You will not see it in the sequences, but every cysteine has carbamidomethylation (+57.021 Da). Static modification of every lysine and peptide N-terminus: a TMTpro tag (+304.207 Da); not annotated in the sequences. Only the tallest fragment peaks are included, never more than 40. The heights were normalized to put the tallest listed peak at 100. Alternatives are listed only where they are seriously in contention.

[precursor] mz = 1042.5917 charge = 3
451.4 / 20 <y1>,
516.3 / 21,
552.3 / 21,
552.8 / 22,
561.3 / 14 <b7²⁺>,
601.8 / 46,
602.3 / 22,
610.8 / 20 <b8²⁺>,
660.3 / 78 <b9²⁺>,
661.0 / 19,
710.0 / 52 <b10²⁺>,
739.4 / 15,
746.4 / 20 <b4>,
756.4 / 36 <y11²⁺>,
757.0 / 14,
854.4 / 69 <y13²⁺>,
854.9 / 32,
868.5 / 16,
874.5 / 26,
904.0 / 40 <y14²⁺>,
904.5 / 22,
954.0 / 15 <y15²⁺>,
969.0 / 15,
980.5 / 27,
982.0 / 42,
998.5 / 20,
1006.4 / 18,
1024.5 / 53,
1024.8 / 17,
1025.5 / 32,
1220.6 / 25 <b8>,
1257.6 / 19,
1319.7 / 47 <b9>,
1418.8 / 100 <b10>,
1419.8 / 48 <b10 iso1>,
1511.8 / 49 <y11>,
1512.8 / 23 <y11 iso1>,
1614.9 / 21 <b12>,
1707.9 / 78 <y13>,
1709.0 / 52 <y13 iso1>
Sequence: ITNLCQSVVVPVPVFGDVSM(ox)VLK
P(correct): 90%
Other possibilities: n/a
Mods: oxidation on M20
Molecular formula: C129[13C]14H239N29[15N]4O39S2
Monoisotopic mass: 3124.7525 Da
Precursor error: +0.2 ppm
Bonds covered: 7 of 22
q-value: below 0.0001
Taxon: Streptomyces formicae
Measured neutral mass: 3124.753 Da

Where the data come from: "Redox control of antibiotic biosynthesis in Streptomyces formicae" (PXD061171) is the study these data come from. The sample was obtained from Streptomyces formicae. Sample conditions: material: whole-cell biomass; medium: SFM agar; time: 5 days growth. Protease used: trypsin. The fragmentation method was CID, and the measurements were made on Orbitrap Eclipse. The fragment scans are low resolution (about ±0.5 m/z).